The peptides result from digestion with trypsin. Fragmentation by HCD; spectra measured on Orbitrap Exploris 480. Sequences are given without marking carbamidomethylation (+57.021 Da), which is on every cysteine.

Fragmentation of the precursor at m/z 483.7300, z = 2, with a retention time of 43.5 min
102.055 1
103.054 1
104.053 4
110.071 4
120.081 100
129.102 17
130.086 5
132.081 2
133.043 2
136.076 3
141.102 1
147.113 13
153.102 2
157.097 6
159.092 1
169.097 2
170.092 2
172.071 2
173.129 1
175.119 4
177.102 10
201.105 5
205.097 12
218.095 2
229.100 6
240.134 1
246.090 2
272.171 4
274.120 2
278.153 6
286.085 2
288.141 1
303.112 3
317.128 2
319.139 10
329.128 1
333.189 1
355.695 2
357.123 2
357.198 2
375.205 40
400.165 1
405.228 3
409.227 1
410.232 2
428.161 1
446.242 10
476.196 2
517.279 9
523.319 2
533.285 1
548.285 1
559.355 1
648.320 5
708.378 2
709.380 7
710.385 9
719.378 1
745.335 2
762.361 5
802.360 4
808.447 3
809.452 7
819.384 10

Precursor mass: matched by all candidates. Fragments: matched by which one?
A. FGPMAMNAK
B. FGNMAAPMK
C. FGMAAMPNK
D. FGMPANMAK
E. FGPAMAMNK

Result: B, FGNMAAPMK. Counting the matched b and y ions gives 4 for A, 10 for B, 4 for C, 4 for D and 4 for E.

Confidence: confident
Interpreted peaks: 147.113 = y1 +K, 278.153 = y2 +M, 375.205 = y3 +P, 446.242 = y4 +A, 517.279 = y5 +A, 648.320 = y6 +M, 762.361 = y7 +N, 819.384 = y8 +G, 205.097 = b2 +FG, 319.139 = b3 +N, 129.102 = y1-18, 130.086 = y1-17, 357.198 = y3-18, 745.335 = y7-17, 802.360 = y8-17, 177.102 = a2, 141.102 = int AP-28, 169.097 = int AP, 172.071 = int GN, 201.105 = int PM-28, 218.095 = int NM-28, 229.100 = int PM, 240.134 = int AAP, 246.090 = int NM, 274.120 = int MAA, 303.112 = int GNM, 317.128 = int NMA, 104.053 = Imm-M, 120.081 = Imm-F